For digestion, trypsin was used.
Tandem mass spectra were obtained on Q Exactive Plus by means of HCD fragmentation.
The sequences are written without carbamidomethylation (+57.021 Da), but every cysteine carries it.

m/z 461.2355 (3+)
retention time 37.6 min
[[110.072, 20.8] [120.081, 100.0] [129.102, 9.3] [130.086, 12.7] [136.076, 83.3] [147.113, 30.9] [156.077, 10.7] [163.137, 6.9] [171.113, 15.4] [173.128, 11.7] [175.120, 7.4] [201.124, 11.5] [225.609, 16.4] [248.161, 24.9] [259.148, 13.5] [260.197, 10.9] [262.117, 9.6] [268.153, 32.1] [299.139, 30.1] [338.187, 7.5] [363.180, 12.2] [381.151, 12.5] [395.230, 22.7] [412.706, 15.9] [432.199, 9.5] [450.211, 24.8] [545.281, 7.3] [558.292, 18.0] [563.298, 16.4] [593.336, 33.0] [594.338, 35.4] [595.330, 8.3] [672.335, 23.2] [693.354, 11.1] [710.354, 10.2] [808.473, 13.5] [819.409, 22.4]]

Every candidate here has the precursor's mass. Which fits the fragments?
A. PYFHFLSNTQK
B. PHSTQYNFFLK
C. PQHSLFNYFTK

Candidate C, PQHSLFNYFTK. The b and y ions that match come to 1 for A, 2 for B and 12 for C.

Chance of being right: 99%
Labelled peaks: 110.072 is immonium H, 120.081 is immonium F, 129.102 is y1-18, 130.086 is y1-17, 136.076 is immonium Y, 147.113 is y1, 173.128 is int(SL-28), 201.124 is int(SL), 225.609 is b4^2, 248.161 is y2, 262.117 is int(FN), 363.180 is b3, 395.230 is y3, 412.706 is b7^2, 432.199 is b4-18, 450.211 is b4, 545.281 is b5-18, 558.292 is y4, 563.298 is b5, 672.335 is y5, 710.354 is b6, 819.409 is y6